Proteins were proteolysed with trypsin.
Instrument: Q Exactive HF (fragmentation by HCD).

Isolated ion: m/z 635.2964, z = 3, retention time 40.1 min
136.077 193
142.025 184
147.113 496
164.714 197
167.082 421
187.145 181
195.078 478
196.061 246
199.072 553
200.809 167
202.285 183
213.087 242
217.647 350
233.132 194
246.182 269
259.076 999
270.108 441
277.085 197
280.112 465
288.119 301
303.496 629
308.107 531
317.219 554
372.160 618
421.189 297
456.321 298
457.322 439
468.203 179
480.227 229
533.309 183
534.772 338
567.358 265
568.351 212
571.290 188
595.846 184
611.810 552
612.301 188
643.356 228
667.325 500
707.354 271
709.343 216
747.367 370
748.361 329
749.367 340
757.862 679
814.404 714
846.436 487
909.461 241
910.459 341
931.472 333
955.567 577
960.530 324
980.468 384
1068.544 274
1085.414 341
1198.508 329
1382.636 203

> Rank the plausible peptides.
EM[+15.9949]LYEGPHDDEAAIAVK
Assignment confidence: high
Other possibilities: none

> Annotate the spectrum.
y1	147.113
y2	246.182
y3	317.219
y9	931.472
y10	1068.544
y10++	534.772
y12++	611.810
y14++	757.862
y15++	814.404
b2	277.085
y13-H2O++	667.325
b2-CH4SO	213.087
b2-H2O	259.076
b3-H2O	372.160
Imm-Y	136.077

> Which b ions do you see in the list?
b2.

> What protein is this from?
Eukaryotic translation elongation factor 2 (eEF2, P13060), residues 356 to 372.

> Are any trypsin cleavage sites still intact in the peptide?
Zero missed sites.